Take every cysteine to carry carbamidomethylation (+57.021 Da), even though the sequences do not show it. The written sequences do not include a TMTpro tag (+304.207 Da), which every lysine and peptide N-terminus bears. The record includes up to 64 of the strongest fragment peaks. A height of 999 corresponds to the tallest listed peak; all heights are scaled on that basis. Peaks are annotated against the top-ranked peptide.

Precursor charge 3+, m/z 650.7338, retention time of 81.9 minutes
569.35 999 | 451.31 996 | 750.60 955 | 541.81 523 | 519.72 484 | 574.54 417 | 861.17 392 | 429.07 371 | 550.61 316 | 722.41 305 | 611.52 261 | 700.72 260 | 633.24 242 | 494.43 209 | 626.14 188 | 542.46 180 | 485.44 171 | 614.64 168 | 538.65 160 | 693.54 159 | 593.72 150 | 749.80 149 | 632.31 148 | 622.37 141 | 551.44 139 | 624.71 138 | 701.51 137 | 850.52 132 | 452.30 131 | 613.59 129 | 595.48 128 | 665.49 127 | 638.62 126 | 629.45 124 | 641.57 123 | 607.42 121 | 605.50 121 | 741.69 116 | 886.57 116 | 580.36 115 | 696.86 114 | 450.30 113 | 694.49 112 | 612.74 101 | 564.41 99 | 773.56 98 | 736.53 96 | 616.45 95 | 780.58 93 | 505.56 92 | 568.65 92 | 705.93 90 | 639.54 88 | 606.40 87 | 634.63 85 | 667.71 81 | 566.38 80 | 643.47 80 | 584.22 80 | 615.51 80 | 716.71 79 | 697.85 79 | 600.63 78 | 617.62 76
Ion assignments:
- y1 +K, 451.31
- y3 +DV, 665.49
- y4 +G, 722.41
- y5 +Q, 850.52
- b5, 773.56
- b6 +L, 886.57
- b7 2+ +T, 494.43
- b12 2+, 750.60
- b8-H2O 2+, 541.81
- y2 or b8 2+, 550.61
- b10 2+ or b4-NH3, 643.47
- y1 isotope, 452.30
Putative peptide: GANLLLTLQGDVK - 99%
Chemical formula: C75[13C]14H154N18[15N]4O25 | Intensity explained: 32% | Bond coverage: 7 of 12 | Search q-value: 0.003 | Source protein: Mitogen-activated protein kinase kinase kinase kinase 2 (MAP4K2, Q12851) | Residues: 139-151

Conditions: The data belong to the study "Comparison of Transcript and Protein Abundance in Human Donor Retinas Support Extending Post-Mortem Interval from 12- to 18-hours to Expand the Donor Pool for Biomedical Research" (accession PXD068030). This one is from Homo sapiens. Experimental condition: material: retina (macular punch inferior to fovea); mixed in multiplex: post-mortem interval 12 h and 18 h, 7 donors; fraction: high pH fraction 32% acetonitrile. Digest: trypsin. How were the spectra acquired? On Orbitrap Eclipse, using CID. Low-resolution MS/MS; allow 0.5 m/z on fragment masses.